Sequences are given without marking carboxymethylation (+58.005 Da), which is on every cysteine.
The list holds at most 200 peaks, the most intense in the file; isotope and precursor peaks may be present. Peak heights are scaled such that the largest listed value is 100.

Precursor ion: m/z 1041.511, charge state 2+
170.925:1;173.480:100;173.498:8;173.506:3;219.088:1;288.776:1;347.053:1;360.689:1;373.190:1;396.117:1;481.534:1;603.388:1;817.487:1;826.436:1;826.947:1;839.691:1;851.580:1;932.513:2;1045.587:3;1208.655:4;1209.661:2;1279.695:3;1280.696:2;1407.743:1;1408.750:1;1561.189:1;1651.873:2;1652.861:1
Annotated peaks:
1208.655  y10+
1279.695  y11+
1045.587  y9+
1651.873  y14+
932.513  y8+
1280.696  y11+ isotope
1209.661  y10+ isotope
1407.743  y12+
817.487  y7+
1408.750  y12+ isotope
826.436  y14++
603.388  y5+
Proposed peptide: GDGSNPFQAYLDVDLTLTR
Estimated probability: 0.90
Theoretical neutral mass: 2081.0065 Da | Matched intensity: 16% | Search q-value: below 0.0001 | Neutral mass: 2081.007 Da | Order not fixed by the main ion series: G1-N5, P6-F7, V13-D14, L15-R19

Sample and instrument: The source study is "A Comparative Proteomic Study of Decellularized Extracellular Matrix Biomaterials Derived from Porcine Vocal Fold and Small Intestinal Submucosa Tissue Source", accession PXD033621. Source organism: Sus scrofa. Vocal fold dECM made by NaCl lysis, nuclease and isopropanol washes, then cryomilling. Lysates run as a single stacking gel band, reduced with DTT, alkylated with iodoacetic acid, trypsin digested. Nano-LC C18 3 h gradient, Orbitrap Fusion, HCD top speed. Protease for the digest: trypsin. Source instrument: Orbitrap Fusion.